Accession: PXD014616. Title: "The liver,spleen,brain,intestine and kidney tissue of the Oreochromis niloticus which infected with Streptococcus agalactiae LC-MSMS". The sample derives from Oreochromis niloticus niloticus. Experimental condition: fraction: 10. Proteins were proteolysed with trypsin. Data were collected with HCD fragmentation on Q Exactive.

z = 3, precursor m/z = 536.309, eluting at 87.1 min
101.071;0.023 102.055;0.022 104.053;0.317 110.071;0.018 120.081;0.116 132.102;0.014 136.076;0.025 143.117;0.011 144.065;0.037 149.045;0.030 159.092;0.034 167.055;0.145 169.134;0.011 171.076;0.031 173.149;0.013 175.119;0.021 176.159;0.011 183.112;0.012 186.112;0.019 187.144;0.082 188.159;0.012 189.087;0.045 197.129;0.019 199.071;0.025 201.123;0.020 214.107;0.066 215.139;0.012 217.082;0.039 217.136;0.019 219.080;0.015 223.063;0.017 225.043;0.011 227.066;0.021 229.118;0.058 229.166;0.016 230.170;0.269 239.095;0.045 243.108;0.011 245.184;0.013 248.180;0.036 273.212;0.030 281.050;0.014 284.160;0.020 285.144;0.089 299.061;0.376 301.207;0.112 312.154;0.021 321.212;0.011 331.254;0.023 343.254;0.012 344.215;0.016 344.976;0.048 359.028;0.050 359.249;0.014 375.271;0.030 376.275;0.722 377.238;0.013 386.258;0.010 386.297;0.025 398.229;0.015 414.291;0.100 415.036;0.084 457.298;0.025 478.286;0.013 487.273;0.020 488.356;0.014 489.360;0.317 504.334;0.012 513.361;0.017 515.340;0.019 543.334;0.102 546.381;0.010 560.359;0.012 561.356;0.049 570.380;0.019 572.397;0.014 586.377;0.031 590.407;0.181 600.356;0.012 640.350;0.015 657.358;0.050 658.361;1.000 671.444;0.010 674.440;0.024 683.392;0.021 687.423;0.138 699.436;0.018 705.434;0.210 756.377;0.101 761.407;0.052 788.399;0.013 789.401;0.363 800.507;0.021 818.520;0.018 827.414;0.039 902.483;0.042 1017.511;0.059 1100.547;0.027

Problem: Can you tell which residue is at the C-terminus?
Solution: K, lysine.

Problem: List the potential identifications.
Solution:
- [TMT6plex]-ALEDMLDTLK[TMT6plex]: very high

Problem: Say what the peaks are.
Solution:
* 102.055 = imm(E)
* 104.053 = imm(M)
* 187.144 = internal TL-CO
* 189.087 = internal DT-CO
* 197.129 = internal TL-H2O
* 199.071 = internal DT-H2O
* 201.123 = internal LD-CO
* 215.139 = internal TL
* 217.082 = internal DT
* 229.118 = internal LD
* 230.170 = intact tag
* 245.184 = y2++
* 273.212 = a1
* 301.207 = b1
* 344.215 = y4-H2O++
* 359.249 = y1-NH3
* 376.275 = y1
* 386.297 = a2
* 414.291 = b2
* 489.360 = y2
* 515.340 = a3
* 543.334 = b3
* 572.397 = y3-H2O
* 590.407 = y3
* 640.350 = b4-H2O
* 658.361 = b4
* 687.423 = y4-H2O
* 705.434 = y4
* 761.407 = a5
* 789.401 = b5
* 800.507 = y5-H2O
* 818.520 = y5
* 902.483 = b6
* 1017.511 = b7
* 1100.547 = b8-H2O

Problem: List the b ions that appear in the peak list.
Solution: b1, b2, b3, b4, b5, b6 and b7.